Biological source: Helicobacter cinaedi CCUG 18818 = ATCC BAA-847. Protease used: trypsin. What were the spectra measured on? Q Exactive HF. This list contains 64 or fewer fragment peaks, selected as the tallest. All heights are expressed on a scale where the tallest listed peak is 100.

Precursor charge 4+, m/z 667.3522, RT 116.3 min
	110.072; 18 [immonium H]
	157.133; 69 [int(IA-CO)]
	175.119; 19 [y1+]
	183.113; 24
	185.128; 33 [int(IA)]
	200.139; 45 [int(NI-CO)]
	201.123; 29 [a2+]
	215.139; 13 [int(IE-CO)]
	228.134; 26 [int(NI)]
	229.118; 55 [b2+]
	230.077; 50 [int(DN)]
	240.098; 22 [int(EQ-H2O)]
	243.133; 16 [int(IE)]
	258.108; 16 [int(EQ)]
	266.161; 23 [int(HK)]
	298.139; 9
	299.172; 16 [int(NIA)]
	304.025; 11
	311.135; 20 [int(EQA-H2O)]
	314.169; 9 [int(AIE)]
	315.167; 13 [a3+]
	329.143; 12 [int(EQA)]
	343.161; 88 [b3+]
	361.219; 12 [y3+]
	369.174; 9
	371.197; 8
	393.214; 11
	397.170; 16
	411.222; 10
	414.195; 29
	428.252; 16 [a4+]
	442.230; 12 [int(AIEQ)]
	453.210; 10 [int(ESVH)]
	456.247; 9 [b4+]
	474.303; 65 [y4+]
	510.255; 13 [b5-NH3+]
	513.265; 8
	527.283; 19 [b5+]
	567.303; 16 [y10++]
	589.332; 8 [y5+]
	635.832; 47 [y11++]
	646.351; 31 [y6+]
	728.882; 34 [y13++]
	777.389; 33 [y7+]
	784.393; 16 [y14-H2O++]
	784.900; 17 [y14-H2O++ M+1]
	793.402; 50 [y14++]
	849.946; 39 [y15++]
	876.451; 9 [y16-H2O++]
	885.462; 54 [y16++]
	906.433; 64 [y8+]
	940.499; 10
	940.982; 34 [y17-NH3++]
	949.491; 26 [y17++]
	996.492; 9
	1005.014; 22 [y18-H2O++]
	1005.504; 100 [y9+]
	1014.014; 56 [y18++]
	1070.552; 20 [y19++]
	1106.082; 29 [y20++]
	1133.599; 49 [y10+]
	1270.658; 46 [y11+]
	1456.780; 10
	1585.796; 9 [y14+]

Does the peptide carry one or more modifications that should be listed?
No modifications to list.

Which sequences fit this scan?
IDNIAIEQAIESVHKVEMGDLSVR (99%)

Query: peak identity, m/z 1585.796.
m/z: 1585.796 | Ion: y14+ | Description: the last 14 residues (ESVHKVEMGDLSVR), charge 1+

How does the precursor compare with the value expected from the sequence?
Calculated m/z 667.3509 implies an error of +1.9 ppm.

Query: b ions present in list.
b2, b3, b4 and b5.

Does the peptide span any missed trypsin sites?
No cut occurred after K15, so the count is 1.